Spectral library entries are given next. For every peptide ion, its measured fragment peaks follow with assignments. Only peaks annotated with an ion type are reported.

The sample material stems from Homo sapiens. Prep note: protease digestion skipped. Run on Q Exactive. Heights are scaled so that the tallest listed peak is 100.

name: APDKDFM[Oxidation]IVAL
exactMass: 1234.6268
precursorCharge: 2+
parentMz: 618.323
mz: [120.078,132.102,141.102,143.118,169.097,171.113,185.164,203.139,213.159,302.208,341.182,410.136,476.766,509.235,517.249,523.219,527.246,674.318,750.312,757.349,821.349,870.435,906.438,934.433,952.524,1005.508,1033.492,1040.545,1104.540]
height: [8,13,3,1,3,6,4,22,2,1,3,2,2,2,4,1,2,4,3,23,100,23,41,90,16,19,16,2,5]
label: ["Imm-F","y_1","a_2","internal VA-CO","b_2","internal VA","internal IV-CO","y_2","internal IV","y_3","internal PDK","internal DFM[Oxidation]","y_8++","b_5-H2O","b_9++","internal DFM[Oxidation]I","b_5","b_6","internal PDKDFM[Oxidation]","b_7-CH4SO","b_7","b_8-CH4SO","a_8","b_8","y_8","a_9","b_9","b_10-CH4SO","b_10"]
Assignment confidence: 0.99

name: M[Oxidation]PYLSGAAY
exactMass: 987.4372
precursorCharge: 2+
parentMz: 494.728
mz: [136.076,181.098,182.081,216.098,245.095,253.118,344.161,374.206,390.147,408.154,457.245,503.237,521.245,589.298,647.283,665.297,672.333,718.323,736.331,743.370,807.367]
height: [94,5,100,7,15,21,5,5,8,16,6,5,11,7,17,28,22,11,30,19,8]
label: ["Imm-Y","b_2-CH4SO","y_1","internal SGA","b_2","y_2","b_3-CH4SO","internal PYL","b_3-H2O","b_3","b_4-CH4SO","b_4-H2O","b_4","internal PYLSGA","b_6-H2O","b_6","b_7-CH4SO","b_7-H2O","b_7","b_8-CH4SO","b_8"]
Assignment confidence: 0.99

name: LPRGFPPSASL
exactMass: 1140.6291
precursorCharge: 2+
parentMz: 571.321
mz: [132.102,159.076,183.149,185.092,201.123,211.144,219.134,282.145,367.248,383.224,417.734,458.249,466.256,474.257,553.297,554.311,555.303,562.315,562.807,668.388,718.381,824.477,834.465,852.475,895.515,905.497,923.510,992.529,1010.543]
height: [23,8,5,4,4,4,46,4,4,6,7,2,2,4,6,3,8,6,4,46,3,8,20,47,54,22,100,32,50]
label: ["y_1","internal SA","a_2","internal PS","y_2-H2O","b_2","y_2","internal PPS","b_3","b_7++","b_8-H2O++","internal PRGF","y_9++","y_5","y_6-H2O","b_5-NH3","internal PRGFP","precursor-H2O++","precursor-NH3++","b_6","y_7","a_8","b_8-H2O","b_8","a_9","b_9-H2O","b_9","b_10-H2O","b_10"]
Assignment confidence: 0.99

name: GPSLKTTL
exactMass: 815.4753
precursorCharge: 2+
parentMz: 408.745
mz: [127.086,132.102,155.081,157.097,173.128,185.092,201.123,203.103,215.139,224.102,230.150,233.149,242.113,242.186,298.177,311.208,316.185,327.204,329.217,331.197,343.235,355.197,371.229,426.271,430.266,444.280,462.293,483.291,557.363,566.330,575.376,584.338,644.397,657.395,662.406,667.374,685.389,759.460]
height: [98,33,52,3,5,5,4,6,3,10,3,10,16,8,5,4,3,6,13,3,3,5,4,5,26,6,52,4,3,4,24,9,20,3,100,25,22,60]
label: ["a_2","y_1","b_2","internal PS-CO","internal SL-CO","internal PS","internal SL","internal TT","y_2-H2O","b_3-H2O","internal KT","y_2","b_3","internal LK","internal PSL","internal SLK-H2O","y_3-H2O","a_4","internal SLK","internal KTT","internal LKT","b_4","y_7-H2O++","internal PSLK","internal SLKT","y_4-H2O","y_4","b_5","y_5-H2O","b_6-H2O","y_5","b_6","y_6-H2O","a_7","y_6","b_7-H2O","b_7","y_7"]
Assignment confidence: 0.99

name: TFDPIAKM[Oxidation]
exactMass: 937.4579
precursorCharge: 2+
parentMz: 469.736
mz: [120.080,166.053,221.128,249.123,282.182,288.164,294.148,326.170,360.156,364.149,365.185,397.208,410.279,478.274,511.324,575.322,626.347,690.345]
height: [12,10,100,19,5,7,12,9,5,11,23,11,6,4,8,62,9,21]
label: ["Imm-F","y_1","a_2","b_2","internal PIA","y_5++","y_2","internal DPI","internal FDP","b_3","y_3","internal DPIA","internal PIAK","y_4","y_5-CH4SO","y_5","y_6-CH4SO","y_6"]
Assignment confidence: 0.99

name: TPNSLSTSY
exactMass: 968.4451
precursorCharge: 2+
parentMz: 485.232
mz: [136.076,171.113,182.081,199.108,251.103,269.114,281.126,299.136,313.151,382.170,412.220,495.258,499.254,513.269,582.287,600.302,683.334,770.366]
height: [70,3,100,6,5,25,6,11,6,5,5,20,4,12,13,8,6,3]
label: ["Imm-Y","a_2","y_1","b_2","y_2-H2O","y_2","internal PNS-H2O","internal PNS","b_3","b_4-H2O","internal PNSL","b_5-H2O","internal PNSLS","b_5","b_6-H2O","b_6","b_7-H2O","b_8-H2O"]
Assignment confidence: 0.99